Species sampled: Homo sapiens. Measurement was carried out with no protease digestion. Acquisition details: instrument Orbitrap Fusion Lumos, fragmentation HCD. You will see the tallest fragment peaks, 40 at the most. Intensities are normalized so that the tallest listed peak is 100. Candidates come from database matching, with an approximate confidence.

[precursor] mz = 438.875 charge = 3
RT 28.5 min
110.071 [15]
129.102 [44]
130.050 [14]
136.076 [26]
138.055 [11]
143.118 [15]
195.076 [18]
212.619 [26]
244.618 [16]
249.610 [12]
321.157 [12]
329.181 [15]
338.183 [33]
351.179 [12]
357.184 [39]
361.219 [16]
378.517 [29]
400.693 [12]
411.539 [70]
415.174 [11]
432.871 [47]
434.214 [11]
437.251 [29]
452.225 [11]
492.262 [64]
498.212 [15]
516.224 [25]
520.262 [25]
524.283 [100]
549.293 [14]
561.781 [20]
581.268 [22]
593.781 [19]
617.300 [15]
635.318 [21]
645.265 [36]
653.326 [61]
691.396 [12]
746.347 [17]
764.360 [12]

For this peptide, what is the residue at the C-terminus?
The residue is tyrosine (Y).

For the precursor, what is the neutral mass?
The neutral mass is 1313.603 Da, from (m/z − 1.00728) × 3.

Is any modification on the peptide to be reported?
Yes. Present: oxidation on M2.

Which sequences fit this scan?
{"QM(ox)RTEESVRY": "very high"}

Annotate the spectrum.
524.28 y4; 653.33 y5; 432.87 parent-H2O 3+; 645.27 b5-NH3; 338.18 y2; 437.25 y3; 136.08 imm(Y); 520.26 y8 2+; 516.22 b4-NH3; 635.32 y5-H2O; 561.78 y9-CH4SO 2+; 593.78 y9 2+; 321.16 y2-NH3; 764.36 y6-H2O; 415.17 b3-NH3

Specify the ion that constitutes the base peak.
The signal at m/z 524.283 corresponds to y4, namely the last 4 residues (SVRY), charge 1+.

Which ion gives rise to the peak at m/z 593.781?
What appears at m/z 593.781 is y9 2+, namely the last 9 residues (MRTEESVRY), charge 2+.

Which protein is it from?
Desmoplakin (DSP, P15924), residues 1456 to 1465.

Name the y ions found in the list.
y2, y3, y4, y5, y8 and y9.